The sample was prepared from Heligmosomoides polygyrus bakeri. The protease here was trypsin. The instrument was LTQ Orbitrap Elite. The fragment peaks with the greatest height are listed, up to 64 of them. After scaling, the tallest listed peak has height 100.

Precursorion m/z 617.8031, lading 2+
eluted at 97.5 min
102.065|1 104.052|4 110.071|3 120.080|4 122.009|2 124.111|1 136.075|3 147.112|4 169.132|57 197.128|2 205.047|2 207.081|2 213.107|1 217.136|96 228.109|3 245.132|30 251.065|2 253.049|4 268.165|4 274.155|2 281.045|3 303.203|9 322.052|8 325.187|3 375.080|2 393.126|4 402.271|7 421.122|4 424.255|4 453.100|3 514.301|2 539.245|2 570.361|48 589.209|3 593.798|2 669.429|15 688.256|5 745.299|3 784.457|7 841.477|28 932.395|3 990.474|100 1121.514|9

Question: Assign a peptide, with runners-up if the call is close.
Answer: LMC[Methylthio]GDVPAVGVK - 0.99

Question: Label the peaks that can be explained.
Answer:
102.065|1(unassigned) 104.052|4(imm(M)) 110.071|3(unassigned) 120.080|4(unassigned) 122.009|2(unassigned) 124.111|1(unassigned) 136.075|3(unassigned) 147.112|4(y(1)) 169.132|57(internal-VP-CO) 197.128|2(internal-VP) 205.047|2(unassigned) 207.081|2(unassigned) 213.107|1(unassigned) 217.136|96(a(2)) 228.109|3(unassigned) 245.132|30(b(2)) 251.065|2(unassigned) 253.049|4(internal-MC[Methylthio]-CO) 268.165|4(internal-VPA) 274.155|2(unassigned) 281.045|3(internal-MC[Methylthio]) 303.203|9(y(3)) 322.052|8(internal-C[Methylthio]GD) 325.187|3(internal-PAVG) 375.080|2(unassigned) 393.126|4(unassigned) 402.271|7(y(4)) 421.122|4(internal-C[Methylthio]GDV) 424.255|4(internal-PAVGV) 453.100|3(unassigned) 514.301|2(unassigned) 539.245|2(unassigned) 570.361|48(y(6)) 589.209|3(unassigned) 593.798|2(unassigned) 669.429|15(y(7)) 688.256|5(unassigned) 745.299|3(unassigned) 784.457|7(y(8)) 841.477|28(y(9)) 932.395|3(b(9)) 990.474|100(y(10)) 1121.514|9(y(11))